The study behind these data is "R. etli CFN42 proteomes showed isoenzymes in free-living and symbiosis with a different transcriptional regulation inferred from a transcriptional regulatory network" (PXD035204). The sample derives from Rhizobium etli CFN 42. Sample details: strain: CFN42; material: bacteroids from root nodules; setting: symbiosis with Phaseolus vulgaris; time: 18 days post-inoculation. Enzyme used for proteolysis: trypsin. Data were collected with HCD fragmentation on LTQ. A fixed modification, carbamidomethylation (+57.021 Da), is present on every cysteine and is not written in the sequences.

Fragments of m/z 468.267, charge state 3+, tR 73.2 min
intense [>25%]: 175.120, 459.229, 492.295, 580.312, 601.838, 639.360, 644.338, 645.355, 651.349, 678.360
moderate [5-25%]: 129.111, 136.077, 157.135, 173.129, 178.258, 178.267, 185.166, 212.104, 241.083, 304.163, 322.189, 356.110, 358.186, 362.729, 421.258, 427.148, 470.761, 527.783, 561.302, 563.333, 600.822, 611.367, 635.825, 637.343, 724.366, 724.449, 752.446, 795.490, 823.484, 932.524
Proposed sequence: LSNRPAIALYER
Certainty: 0.50
Could also be: ISNRPAIALYER (0.50)
These differ only by I and L, which have the same mass.
Neutral mass: 1401.779 Da
Peak identities (top candidate):
immonium Y	136.077
a2+	173.129
y1+	175.120
y2+	304.163
int SNR	358.186
y4+	580.312
y10++	601.838
a6+	611.367
b6+	639.360
y11++	645.355
y5+	651.349
a7+	724.449
b7+	752.446
a8+	795.490
b8+	823.484
y8+	932.524